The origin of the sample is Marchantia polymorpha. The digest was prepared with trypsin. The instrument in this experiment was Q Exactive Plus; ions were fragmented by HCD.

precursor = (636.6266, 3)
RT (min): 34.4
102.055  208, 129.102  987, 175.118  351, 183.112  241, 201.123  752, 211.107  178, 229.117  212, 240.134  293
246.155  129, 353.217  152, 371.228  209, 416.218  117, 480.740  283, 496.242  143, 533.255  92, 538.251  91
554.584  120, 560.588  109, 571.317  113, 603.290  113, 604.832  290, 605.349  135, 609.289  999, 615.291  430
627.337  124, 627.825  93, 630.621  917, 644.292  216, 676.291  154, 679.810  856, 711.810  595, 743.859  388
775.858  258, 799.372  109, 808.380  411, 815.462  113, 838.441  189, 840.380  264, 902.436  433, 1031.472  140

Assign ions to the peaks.
y1 +R = 175.12, y6^2+ = 416.22, y7^2+ +E = 480.74, y8^2+ +D = 538.25, y10^2+ +EM(+15.99) = 676.29, y11^2+ +A = 711.81, y12^2+ +K = 775.86, y13^2+ +E = 840.38, y13^3+ = 560.59, b2 +EV = 229.12, y10-CH4SO^2+ = 644.29, y11-CH4SO^2+ = 679.81, y12-CH4SO^2+ = 743.86, y13-CH4SO^2+ = 808.38, b2-H2O = 211.11, a1 = 102.06, a2 = 201.12, parent-CH4SO^3+ = 615.29, parent-H2O^3+ = 630.62

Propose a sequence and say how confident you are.
1. EVEKAEM(+15.99)DEEEELRR, probability 99%